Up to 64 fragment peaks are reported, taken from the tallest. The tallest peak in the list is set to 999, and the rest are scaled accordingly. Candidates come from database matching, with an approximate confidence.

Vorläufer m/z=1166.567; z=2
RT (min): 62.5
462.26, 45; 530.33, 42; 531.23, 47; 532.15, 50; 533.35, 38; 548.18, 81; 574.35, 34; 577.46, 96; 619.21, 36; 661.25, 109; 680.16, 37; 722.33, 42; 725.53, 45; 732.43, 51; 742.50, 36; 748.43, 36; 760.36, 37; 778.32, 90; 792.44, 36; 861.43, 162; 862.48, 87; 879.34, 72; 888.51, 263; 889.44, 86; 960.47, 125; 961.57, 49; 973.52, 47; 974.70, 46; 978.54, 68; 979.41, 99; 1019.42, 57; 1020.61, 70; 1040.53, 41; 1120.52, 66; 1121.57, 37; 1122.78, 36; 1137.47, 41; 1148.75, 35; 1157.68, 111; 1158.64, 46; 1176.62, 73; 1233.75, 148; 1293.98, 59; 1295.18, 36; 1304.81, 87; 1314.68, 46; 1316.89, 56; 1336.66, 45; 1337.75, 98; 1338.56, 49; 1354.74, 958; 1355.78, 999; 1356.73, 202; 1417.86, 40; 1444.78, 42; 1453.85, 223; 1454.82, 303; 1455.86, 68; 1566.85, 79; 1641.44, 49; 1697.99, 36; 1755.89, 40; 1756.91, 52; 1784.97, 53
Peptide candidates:
  EASVYSEIVPHTMPVDDMLAK, probability 90%
Modified residues: none; Formula: C102H162N24O34S2; Monoisotopic mass: 2331.1127 Da; Matched intensity: 62%; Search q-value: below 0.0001; Protein match: GMP synthase [glutamine-hydrolyzing] (guaA, U1GDI8); Measured neutral mass: 2331.119 Da; Stretches of unproven order: E1-V4, Y5-E7, P10-H11, P14-D16, M18-K21
What each peak is: 462.26 y4; 577.46 y5; 748.43 b7-18; 861.43 b8-18; 862.48 b8-18+i; 879.34 b8; 888.51 y8; 889.44 y8+i; 960.47 b9-18; 961.57 b9-18+i; 973.52 y17^2; 978.54 b9; 1019.42 y9; 1120.52 y10; 1121.57 y10+i; 1157.68 precursor-18^2; 1336.66 y12-18; 1337.75 y12-17; 1338.56 y12-17+i; 1354.74 y12; 1355.78 y12+i; 1444.78 b13; 1453.85 y13; 1566.85 y14; 1755.89 b16; 1756.91 b16+i

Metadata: This sample is of Cutibacterium granulosum DSM 20700 origin. Enzyme used for proteolysis: trypsin. How were the spectra acquired? On Orbitrap Fusion Lumos, using CID. MS2 resolution: low (0.5 m/z tolerance).